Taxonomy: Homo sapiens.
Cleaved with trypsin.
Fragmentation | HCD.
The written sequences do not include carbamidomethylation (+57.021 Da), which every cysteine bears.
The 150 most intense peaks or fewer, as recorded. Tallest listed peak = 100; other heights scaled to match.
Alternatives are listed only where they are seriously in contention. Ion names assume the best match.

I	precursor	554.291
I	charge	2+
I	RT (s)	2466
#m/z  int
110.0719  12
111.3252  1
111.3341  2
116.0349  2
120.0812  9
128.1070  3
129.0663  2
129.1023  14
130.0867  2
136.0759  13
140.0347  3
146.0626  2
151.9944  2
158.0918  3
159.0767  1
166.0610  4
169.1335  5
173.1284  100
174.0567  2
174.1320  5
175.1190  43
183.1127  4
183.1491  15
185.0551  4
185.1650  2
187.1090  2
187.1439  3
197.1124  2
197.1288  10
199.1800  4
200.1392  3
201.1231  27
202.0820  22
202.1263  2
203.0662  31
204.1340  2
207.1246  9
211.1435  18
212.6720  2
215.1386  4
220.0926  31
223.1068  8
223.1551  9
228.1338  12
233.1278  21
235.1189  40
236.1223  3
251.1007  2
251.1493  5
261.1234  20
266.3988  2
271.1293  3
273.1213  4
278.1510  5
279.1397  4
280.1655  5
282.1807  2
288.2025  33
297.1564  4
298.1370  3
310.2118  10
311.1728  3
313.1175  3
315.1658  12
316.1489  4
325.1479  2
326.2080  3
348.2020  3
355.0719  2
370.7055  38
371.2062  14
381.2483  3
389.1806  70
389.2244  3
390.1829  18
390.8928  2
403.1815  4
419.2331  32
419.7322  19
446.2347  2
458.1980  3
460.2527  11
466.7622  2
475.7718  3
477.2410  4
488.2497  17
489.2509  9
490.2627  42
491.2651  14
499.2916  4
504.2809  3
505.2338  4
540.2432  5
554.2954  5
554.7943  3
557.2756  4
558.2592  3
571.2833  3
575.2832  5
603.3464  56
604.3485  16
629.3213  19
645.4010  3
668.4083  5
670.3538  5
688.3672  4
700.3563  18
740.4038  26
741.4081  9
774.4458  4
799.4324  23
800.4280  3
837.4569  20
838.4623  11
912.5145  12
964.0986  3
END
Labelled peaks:
110.0719 immonium H
158.0918 y1-NH3
175.1190 y1
271.1293 b2
273.1213 y2-NH3
298.1370 TVD-H2O internal
316.1489 TVD internal
348.2020 LPH internal
370.7055 y6++
371.2062 y3-H2O
419.2331 y7++
419.7322 y7++ 13C
475.7718 y8++
490.2627 y4
491.2651 y4 13C
554.2954 precursor++
554.7943 precursor++ 13C
603.3464 y5
604.3485 y5 13C
740.4038 y6
741.4081 y6 13C
837.4569 y7
838.4623 y7 13C
Peptide: (ac)-DLPHITVDR - 99%
Chemical formula: C48H78N14O16; Share of listed intensity explained: 31%; Backbone bonds with an ion: 6 of 8; Protein match: Matrilysin (MMP7, P09237); Residues whose order the peaks leave open: T6-D8